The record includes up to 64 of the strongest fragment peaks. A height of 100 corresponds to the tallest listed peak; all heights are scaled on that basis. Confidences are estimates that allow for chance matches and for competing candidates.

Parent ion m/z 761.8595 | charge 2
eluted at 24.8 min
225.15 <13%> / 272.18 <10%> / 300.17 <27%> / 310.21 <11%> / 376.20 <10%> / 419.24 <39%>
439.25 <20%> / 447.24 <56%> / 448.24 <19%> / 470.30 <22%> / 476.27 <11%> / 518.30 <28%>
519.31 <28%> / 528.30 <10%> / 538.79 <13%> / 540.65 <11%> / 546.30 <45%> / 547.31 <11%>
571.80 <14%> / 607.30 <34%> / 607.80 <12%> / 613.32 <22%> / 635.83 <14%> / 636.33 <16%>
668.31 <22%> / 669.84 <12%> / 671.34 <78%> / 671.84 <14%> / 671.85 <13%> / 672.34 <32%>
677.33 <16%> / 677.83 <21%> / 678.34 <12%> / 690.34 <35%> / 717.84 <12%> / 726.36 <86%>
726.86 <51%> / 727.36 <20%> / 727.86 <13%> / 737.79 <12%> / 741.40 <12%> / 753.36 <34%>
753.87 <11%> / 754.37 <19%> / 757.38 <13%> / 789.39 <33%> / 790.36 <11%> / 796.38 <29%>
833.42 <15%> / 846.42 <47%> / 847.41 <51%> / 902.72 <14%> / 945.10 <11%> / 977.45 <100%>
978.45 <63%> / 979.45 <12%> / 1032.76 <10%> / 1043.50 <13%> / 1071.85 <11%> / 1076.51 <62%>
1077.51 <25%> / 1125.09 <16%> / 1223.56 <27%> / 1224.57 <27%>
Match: APMFVMGVNHEKY
Reliability: 99%
Elemental formula: C69H103N17O18S2
Mass error: -4.2 ppm
Cleavages seen: 11 of 12
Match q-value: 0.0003
Protein match: Glyceraldehyde-3-phosphate dehydrogenase (GAPDH, P04406)
Protein's organism: Homo sapiens
Residues the ladder does not order: N9-H10
Fragment assignments:
y2 +KY 310.21
y3 +E 439.25
y5 +NH 690.34
y6 +V 789.39
y7 +G 846.42
y8 +M 977.45
y9 +V 1076.51
y9++ 538.79
y10 +F 1223.56
y11++ +M 677.83
y12++ +P 726.36
b3 +APM 300.17
b4 +F 447.24
b5 +V 546.30
b6 +M 677.33
b8 +GV 833.42
b11++ +NHE 607.30
b12++ +K 671.34
b5-H2O 528.30
a3 272.18
a4 419.24
a5 518.30
b4 M+1 448.24
b5 M+1 547.31
y6 M+1 790.36
y8 M+1 978.45
y9 M+1 1077.51

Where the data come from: The material is from Homo sapiens. Conditions of this sample: material: neural retina; clinical group: healthy (no visual impairment). Enzyme: chymotrypsin. Spectrometer: timsTOF Pro 2. Fragments were measured at unit resolution, so match them within 0.5 m/z.